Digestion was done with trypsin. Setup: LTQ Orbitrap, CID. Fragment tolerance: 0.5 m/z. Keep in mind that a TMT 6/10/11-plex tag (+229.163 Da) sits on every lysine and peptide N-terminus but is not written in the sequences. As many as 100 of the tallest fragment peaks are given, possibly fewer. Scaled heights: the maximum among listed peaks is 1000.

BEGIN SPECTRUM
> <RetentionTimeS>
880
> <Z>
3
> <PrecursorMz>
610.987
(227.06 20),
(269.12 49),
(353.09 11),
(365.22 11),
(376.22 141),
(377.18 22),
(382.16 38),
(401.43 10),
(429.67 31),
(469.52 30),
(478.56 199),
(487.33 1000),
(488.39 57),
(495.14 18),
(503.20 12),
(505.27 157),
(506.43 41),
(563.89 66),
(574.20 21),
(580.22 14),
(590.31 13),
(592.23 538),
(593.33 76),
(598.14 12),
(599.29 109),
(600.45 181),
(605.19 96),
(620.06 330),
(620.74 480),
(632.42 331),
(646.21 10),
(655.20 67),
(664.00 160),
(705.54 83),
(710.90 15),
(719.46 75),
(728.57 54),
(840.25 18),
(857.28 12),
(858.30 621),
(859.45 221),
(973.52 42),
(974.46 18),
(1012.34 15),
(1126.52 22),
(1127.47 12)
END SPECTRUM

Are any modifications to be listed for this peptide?
No.

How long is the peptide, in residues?
A total of 13 residues.

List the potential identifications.
SDAEPEPGNLSEK 0.99

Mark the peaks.
376.22 = y(1), 505.27 = y(2), 592.23 = y(3), 705.54 = y(4), 973.52 = y(7), 487.33 = y(7) 2+, 600.45 = y(9) 2+, 632.42 = b(4), 858.30 = b(6), 1126.52 = b(9), 563.89 = b(9) 2+, 620.74 = b(10) 2+, 664.00 = b(11) 2+, 728.57 = b(12) 2+, 574.20 = y(3)-H2O, 719.46 = b(12)-H2O 2+, 478.56 = b(7) 2+ or y(7)-H2O 2+, 605.19 = parent-H2O 3+, 377.18 = y(1) 13C, 506.43 = y(2) 13C, 593.33 = y(3) 13C, 859.45 = b(6) 13C, 974.46 = y(7) 13C, 1127.47 = b(9) 13C

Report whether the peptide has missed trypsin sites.
It has none.

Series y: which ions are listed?
y1, y2, y3, y4, y7 and y9.

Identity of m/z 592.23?
That peak, m/z 592.23, is y(3): the last 3 residues (SEK), charge 1+.

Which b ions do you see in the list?
b4, b6, b9, b10, b11 and b12.